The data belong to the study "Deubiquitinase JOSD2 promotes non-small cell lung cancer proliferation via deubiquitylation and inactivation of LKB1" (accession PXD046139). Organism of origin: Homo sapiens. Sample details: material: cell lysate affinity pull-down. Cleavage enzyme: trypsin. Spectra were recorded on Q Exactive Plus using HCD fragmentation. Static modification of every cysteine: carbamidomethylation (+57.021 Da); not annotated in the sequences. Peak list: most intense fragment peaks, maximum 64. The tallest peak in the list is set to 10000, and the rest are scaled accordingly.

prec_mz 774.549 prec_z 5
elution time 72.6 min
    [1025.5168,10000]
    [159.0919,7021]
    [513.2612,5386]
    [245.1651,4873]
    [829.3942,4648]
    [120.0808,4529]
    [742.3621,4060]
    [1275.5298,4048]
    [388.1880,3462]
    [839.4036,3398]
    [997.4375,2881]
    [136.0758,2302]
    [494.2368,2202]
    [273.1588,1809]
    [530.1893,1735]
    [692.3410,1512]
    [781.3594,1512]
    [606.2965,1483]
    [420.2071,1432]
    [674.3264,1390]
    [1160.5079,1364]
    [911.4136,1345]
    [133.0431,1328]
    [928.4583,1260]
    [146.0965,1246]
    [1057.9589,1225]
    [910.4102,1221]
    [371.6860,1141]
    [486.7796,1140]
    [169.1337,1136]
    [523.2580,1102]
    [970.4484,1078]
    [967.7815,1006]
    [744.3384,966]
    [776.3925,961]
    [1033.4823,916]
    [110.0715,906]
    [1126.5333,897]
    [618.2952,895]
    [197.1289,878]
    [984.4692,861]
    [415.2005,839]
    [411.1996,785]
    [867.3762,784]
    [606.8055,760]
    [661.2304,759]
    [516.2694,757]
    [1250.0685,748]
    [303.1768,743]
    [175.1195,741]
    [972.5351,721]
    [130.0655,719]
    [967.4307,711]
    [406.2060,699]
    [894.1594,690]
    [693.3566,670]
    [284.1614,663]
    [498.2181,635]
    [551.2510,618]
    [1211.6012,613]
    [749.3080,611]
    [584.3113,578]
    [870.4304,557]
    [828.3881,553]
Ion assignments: 175.12 (y1+), 516.27 (y4+), 742.36 (y6+), 371.69 (y6++), 829.39 (y7+), 415.20 (y7++), 928.46 (y8+), 1025.52 (y9+), 513.26 (y9++), 1211.60 (y10+), 606.30 (y10++), 1057.96 (y18++), 494.24 (b5+), 692.34 (b7+), 839.40 (b8+), 420.21 (b8++), 970.45 (b9+), 828.39 (b15++), 1033.48 (b19++), 1126.53 (b21++), 674.33 (b7-H2O+), 411.20 (b8-H2O++), 169.13 (internal VP-CO), 197.13 (internal VP), 284.16 (internal PVS), 498.22 (internal PDVAD), 110.07 (imm. H), 120.08 (imm. F), 133.04 (imm. C(cam)), 159.09 (imm. W)
Best match: LGHGEPTFMNSTVFHVPDVADMDCWPVSPEFGHR
Reliability: 0.90
Molecular formula: C172H246N46O51S3; Monoisotopic mass: 3867.7232 Da; Explained intensity: 58%; Backbone bonds with an ion: 15 of 33; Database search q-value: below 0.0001; Order not shown by the fragments: L1-E5, P6-T7, N10-H15, P17-V19, A20-D21, M22-C24, P29-E30, F31-H33